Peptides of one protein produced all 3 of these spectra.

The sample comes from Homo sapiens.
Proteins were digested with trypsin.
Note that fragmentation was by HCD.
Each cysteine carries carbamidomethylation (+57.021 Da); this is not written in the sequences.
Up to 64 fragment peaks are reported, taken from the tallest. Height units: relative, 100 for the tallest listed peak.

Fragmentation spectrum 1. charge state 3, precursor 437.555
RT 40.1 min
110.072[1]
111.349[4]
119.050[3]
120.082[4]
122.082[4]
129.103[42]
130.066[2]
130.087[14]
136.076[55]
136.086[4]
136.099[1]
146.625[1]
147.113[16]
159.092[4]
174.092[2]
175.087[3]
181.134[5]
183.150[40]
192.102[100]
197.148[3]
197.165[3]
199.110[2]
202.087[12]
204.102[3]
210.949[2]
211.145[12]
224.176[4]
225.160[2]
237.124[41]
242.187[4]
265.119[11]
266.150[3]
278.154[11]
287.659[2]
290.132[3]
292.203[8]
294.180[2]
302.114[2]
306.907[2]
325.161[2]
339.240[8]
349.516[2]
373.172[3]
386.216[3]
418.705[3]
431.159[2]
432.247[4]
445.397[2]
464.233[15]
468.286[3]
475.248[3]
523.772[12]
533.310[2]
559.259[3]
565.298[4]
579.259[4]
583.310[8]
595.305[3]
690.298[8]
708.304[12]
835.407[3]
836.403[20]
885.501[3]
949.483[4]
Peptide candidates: {"YTPLKEN[Deamidated]WMK": "high, 99%"}
Annotation:
mz,ion
147.113,y(1)
278.154,y(2)
464.233,y(3)
579.259,y(4)
290.132,y(4)^2
708.304,y(5)
836.403,y(6)
418.705,y(6)^2
949.483,y(7)
523.772,y(8)^2
349.516,y(8)^3
265.119,b(2)
129.103,y(1)-18
130.087,y(1)-17
690.298,y(5)-18
237.124,a(2)
183.150,internal PL-28
211.145,internal PL
242.187,internal LK
302.114,internal N[Deamidated]W
339.240,internal PLK
373.172,internal KEN[Deamidated]
431.159,internal EN[Deamidated]W
468.286,internal PLKE
583.310,internal PLKEN[Deamidated]
136.076,imm(Y)
159.092,imm(W)

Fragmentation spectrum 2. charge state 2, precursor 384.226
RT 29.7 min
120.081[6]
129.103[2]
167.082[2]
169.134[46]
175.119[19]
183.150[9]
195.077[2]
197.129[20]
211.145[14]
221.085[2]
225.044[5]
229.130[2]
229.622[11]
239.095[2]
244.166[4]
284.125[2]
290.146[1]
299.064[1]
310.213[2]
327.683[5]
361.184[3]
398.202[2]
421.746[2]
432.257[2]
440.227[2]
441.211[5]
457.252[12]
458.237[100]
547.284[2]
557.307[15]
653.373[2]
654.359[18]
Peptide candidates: {"IPVPAN[Deamidated]R": "high, 99%"}
Annotation:
mz,ion
175.119,y(1)
290.146,y(2)
361.184,y(3)
458.237,y(4)
229.622,y(4)^2
557.307,y(5)
654.359,y(6)
327.683,y(6)^2
211.145,b(2)
310.213,b(3)
440.227,y(4)-18
441.211,y(4)-17
183.150,a(2)
169.134,internal PV-28
197.129,internal PV
284.125,internal PAN[Deamidated]

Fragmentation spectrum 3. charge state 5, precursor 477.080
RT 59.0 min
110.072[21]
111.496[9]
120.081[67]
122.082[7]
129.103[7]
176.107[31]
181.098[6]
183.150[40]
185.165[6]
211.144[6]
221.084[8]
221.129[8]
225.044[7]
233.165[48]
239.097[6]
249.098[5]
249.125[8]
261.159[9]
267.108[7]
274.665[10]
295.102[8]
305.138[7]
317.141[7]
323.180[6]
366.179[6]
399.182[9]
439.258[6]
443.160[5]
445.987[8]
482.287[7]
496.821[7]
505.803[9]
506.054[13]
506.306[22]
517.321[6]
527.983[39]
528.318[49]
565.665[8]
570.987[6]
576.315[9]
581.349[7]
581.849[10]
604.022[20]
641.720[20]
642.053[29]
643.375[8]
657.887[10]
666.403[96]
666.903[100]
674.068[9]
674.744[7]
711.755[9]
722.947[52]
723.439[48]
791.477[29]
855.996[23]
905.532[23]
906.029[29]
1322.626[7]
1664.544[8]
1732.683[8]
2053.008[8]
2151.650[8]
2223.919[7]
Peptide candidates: {"IFTPIVEHLGLQIRFNLKSR": "fairly high, 90%"}
Annotation:
mz,ion
517.321,y(8)^2
581.349,y(9)^2
666.403,y(11)^2
722.947,y(12)^2
791.477,y(13)^2
527.983,y(13)^3
855.996,y(14)^2
905.532,y(15)^2
604.022,y(15)^3
641.720,y(16)^3
674.068,y(17)^3
261.159,b(2)
657.887,y(11)-17^2
233.165,a(2)
183.150,internal PI-28
211.144,internal PI
221.129,internal FT-28
249.098,internal EH-18
249.125,internal FT
267.108,internal EH
366.179,internal VEH
439.258,internal PIVE
576.315,internal PIVEH
110.072,imm(H)
120.081,imm(F)
528.318,y(13)^3+i
642.053,y(16)^3+i
666.903,y(11)^2+i
906.029,y(15)^2+i

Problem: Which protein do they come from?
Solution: RNA-binding protein PNO1 (PNO1, Q9NRX1).

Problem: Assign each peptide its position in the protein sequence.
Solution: IPVPANR (78-84), YTPLKENWMK (85-94), IFTPIVEHLGLQIRFNLKSR (95-114).

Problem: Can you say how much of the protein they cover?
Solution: 37 of 252 residues; coverage 15%.